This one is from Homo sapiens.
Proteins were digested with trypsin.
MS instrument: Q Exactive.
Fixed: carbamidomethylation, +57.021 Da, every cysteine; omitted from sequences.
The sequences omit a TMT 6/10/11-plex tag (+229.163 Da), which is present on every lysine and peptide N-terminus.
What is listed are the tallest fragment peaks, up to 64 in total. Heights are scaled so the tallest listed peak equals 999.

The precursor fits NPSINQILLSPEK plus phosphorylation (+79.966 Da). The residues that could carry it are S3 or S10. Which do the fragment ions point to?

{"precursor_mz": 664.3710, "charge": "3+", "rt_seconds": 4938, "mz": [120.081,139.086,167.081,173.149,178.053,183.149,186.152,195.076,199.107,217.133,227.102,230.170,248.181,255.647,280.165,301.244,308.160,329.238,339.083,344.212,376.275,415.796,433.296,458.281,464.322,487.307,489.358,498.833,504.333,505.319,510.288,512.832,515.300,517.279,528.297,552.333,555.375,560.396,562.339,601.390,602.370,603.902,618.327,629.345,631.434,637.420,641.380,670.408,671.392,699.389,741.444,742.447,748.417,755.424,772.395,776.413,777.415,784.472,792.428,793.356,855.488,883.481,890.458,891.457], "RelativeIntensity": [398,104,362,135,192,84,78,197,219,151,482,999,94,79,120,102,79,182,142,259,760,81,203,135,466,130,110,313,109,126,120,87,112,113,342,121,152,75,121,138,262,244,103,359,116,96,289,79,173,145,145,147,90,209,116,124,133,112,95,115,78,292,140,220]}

The modified site is S10, giving NPSINQILLS(ph)PEK. Evidence: b3 at 528.297, b4 at 641.380 and b6 at 883.481. Fits S10. Does not fit S3.

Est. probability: 99%
Peak annotations: 230.17 intact tag, 376.28 y1, 528.30 b3, 883.48 b6, 641.38 b4, 602.37 y3, 344.21 b1, 755.42 b5, 671.39 y4-H3PO4, 487.31 y2-H2O, 505.32 y2, 510.29 b3-H2O, 784.47 y5-H3PO4, 855.49 a6